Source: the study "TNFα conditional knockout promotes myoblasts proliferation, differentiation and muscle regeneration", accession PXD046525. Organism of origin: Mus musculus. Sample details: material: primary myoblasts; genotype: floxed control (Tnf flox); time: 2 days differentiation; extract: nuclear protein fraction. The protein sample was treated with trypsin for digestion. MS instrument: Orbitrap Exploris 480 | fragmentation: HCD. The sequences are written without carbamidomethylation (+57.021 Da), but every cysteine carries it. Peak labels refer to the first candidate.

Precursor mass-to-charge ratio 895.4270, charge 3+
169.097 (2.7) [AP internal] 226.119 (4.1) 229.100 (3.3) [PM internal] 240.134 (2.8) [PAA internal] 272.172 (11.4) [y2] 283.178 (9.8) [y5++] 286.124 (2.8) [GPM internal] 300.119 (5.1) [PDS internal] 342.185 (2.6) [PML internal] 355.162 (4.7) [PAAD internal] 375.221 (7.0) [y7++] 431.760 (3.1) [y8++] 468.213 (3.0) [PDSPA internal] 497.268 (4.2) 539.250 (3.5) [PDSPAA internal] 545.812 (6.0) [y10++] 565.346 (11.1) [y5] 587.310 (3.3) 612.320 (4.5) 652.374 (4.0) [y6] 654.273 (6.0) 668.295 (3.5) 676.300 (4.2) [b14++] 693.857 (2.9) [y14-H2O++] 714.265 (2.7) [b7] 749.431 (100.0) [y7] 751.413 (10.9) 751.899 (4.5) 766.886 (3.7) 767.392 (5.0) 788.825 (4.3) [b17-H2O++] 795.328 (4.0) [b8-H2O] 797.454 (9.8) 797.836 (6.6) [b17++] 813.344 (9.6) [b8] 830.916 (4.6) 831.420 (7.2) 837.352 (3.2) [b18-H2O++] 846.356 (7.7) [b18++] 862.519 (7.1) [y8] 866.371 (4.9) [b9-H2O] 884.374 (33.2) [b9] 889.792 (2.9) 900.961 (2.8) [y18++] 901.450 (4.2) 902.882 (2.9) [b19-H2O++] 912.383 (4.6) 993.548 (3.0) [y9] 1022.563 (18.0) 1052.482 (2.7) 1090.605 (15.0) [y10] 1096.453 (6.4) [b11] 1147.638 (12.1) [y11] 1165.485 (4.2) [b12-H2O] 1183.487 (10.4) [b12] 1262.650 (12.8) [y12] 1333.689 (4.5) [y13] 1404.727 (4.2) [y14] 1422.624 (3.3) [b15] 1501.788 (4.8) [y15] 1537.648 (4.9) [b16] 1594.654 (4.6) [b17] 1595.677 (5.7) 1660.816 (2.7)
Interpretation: SEHSN[Deamidated]GTVAPDSPAADGPMLPSPPVPR (prob. 90%)
PTMs: deamidation on N5; Chemical formula: C114H178N32O41S; Share of listed intensity explained: 77%; Bond coverage: 16 of 26; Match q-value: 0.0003; Species: Mus musculus; Neutral mass: 2683.259 Da